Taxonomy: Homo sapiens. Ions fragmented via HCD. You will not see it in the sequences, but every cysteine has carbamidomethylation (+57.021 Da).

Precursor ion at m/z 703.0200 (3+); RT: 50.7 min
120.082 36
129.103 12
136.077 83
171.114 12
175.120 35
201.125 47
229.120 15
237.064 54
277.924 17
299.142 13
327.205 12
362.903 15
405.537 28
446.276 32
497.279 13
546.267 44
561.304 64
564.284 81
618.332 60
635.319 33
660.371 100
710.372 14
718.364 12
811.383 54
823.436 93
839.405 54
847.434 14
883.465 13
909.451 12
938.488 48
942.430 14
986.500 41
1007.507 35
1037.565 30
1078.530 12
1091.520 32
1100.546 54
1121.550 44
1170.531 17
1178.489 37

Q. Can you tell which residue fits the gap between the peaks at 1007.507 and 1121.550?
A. Here the gap is 114.043, a match for asparagine (N) with its residue mass of 114.043.

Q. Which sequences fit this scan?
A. GLMIHSGDPVNYYVDTAVR
Estimated probability: 99%

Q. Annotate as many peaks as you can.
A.
| m/z | ion |
|---|---|
| 136.077 | Y immonium |
| 171.114 | b2 |
| 175.120 | y1 |
| 446.276 | y4 |
| 561.304 | y5 |
| 660.371 | y6 |
| 811.383 | b8 |
| 823.436 | y7 |
| 986.500 | y8 |
| 1007.507 | b10 |
| 1100.546 | y9 |
| 1121.550 | b11 |

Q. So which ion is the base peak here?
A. That peak, m/z 660.371, is y6: the last 6 residues (VDTAVR), charge 1+.

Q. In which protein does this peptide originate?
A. Small ribosomal subunit protein uS3 (RPS3, P23396), residues 155 to 173.